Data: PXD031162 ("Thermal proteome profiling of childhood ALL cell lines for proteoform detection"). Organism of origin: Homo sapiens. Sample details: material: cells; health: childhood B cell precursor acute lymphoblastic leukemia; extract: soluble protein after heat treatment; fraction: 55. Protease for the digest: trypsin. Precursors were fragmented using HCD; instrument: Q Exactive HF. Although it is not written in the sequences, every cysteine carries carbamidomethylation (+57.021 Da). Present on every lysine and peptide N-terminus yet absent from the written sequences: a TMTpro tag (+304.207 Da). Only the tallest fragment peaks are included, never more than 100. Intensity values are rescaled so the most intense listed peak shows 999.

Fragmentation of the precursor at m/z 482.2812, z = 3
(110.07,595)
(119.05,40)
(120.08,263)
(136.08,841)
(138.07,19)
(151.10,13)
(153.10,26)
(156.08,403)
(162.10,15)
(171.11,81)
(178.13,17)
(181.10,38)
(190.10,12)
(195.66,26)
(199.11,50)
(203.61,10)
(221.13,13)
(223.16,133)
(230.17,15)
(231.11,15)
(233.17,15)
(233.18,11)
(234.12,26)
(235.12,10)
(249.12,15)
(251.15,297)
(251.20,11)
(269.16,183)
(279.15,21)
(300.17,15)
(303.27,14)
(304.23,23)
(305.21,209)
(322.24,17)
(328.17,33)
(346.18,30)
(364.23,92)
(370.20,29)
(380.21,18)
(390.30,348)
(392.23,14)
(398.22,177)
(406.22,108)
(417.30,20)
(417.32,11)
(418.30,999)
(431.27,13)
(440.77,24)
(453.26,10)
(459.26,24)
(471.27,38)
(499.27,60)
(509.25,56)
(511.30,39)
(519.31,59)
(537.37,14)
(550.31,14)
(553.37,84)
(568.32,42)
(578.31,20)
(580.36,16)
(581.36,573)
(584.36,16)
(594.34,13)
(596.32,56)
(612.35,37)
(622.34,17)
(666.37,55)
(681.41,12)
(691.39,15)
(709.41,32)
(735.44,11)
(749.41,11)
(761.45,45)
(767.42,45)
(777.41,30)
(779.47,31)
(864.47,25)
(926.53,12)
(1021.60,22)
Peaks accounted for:
  110.07 immonium H
  120.08 immonium F
  136.08 immonium Y
  138.07 y1-H2O+
  156.08 y1+
  171.11 PT-CO internal
  181.10 PT-H2O internal
  199.11 PT internal
  203.61 y3++
  221.13 TF-CO internal
  231.11 TF-H2O internal
  249.12 TF internal
  251.15 y2-H2O+
  269.16 y2+
  305.21 whole tag
  328.17 PTF-H2O internal
  346.18 PTF internal
  364.23 LHL internal
  390.30 a1+
  398.22 FLH internal
  406.22 y3+
  418.30 b1+
  459.26 PTFL internal
  499.27 TFLH internal
  511.30 FLHL internal
  519.31 y4+
  553.37 a2+
  581.36 b2+
  596.32 PTFLH internal
  666.37 y5+
  709.41 PTFLHL internal
  749.41 y6-H2O+
  761.45 b4-H2O+
  767.42 y6+
  779.47 b4+
  864.47 y7+
  926.53 b5+
  1021.60 b6-H2O+
Interpretation: IYPTFLHLH
Match probability: 0.99
Modifications: only the fixed ones
Chemical formula: C65[13C]7H106N14[15N]2O15
Matched intensity: 86%
Backbone bonds with an ion: 8 of 8
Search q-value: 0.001
Protein: FACT complex subunit SSRP1 (SSRP1, Q08945)
Measured neutral mass: 1443.822 Da
Cleavage: one end was not made by the enzyme
Residues whose order the peaks leave open: none